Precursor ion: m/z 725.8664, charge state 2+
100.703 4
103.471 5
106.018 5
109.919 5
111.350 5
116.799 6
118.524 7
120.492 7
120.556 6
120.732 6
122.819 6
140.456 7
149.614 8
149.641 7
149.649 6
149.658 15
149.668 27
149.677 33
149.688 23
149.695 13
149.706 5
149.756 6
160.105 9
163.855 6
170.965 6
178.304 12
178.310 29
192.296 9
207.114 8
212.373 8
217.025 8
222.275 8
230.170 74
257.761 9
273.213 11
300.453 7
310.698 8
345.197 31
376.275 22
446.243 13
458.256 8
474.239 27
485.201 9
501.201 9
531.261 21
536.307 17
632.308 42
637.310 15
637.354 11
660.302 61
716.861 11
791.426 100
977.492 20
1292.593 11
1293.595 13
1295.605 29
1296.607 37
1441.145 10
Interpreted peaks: 376.275 [y1], 536.307 [y2], 637.354 [y3], 791.426 [y5], 977.492 [y7], 345.197 [b1], 474.239 [b2], 531.261 [b3], 660.302 [b4], 446.243 [a2], 632.308 [a4], 716.861 [precursor-H2O++], 230.170 [whole tag]
Best hit: (tmt)-DEGEPGTC(cam)K(tmt)
Conf.: 0.99
Close rivals: n/a
Modifications: a TMT 6/10/11-plex tag on the N-terminus, carbamidomethylation on C8 and a TMT 6/10/11-plex tag on K9
Intensity explained: 48%
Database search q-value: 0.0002
Organism: Mus musculus
Observed mass: 1449.718 Da
Order not fixed by the main ion series: P5-G6

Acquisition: The sample was sourced from Mus musculus. Cleaved with trypsin. MS instrument: Orbitrap Fusion Lumos | fragmentation: HCD.